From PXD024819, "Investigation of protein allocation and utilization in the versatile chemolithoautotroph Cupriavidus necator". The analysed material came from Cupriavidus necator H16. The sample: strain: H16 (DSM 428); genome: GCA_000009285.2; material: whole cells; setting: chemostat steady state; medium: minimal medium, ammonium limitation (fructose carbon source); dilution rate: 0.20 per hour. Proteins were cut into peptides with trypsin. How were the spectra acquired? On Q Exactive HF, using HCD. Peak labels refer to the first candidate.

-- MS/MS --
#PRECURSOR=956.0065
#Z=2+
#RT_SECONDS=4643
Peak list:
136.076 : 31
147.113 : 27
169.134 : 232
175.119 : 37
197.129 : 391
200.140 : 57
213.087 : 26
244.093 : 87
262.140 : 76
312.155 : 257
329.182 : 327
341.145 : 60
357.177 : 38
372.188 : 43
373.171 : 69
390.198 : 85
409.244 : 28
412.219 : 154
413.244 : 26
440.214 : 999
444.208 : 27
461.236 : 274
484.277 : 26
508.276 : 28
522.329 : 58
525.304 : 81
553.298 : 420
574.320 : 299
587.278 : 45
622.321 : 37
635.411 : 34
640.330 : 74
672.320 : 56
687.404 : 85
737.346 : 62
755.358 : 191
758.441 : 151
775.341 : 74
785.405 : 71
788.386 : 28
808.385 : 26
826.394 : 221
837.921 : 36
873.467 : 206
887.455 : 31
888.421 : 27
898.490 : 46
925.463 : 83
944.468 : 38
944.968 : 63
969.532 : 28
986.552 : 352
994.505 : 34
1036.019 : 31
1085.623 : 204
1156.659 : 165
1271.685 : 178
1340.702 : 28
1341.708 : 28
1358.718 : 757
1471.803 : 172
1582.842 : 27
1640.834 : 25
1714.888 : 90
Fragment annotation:
147.113 → y1
262.140 → y2
390.198 → y3
461.236 → y4
574.320 → y5
687.404 → y6
758.441 → y7
873.467 → y8
986.552 → y9
1085.623 → y10
1156.659 → y11
1271.685 → y12
1358.718 → y13
1471.803 → y14
1714.888 → y16
197.129 → b2
312.155 → b3
440.214 → b4
553.298 → b5
640.330 → b6
755.358 → b7
826.394 → b8
925.463 → b9
372.188 → y3-H2O
373.171 → y3-NH3
444.208 → y4-NH3
969.532 → y9-NH3
1340.702 → y13-H2O
1582.842 → y15-NH3
622.321 → b6-H2O
737.346 → b7-H2O
808.385 → b8-H2O
169.134 → a2
412.219 → a4
525.304 → a5
244.093 → DQ internal
329.182 → QIS internal
357.177 → DQI internal
1341.708 → y13-H2O M+1
Best hit: [Delta:H(2)C(2)]-VADQISDAVLDAILAQDK (highly likely, 90%)
Modifications: an acetaldehyde adduct on the N-terminus; Monoisotopic mass: 1909.9997 Da; Precursor mass error: -0.6 ppm; Share of listed intensity explained: 87%; Bonds covered: 16 of 17; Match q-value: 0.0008; Source protein: S-adenosylmethionine synthase (metK, Q0KF39); Observed mass: 1909.998 Da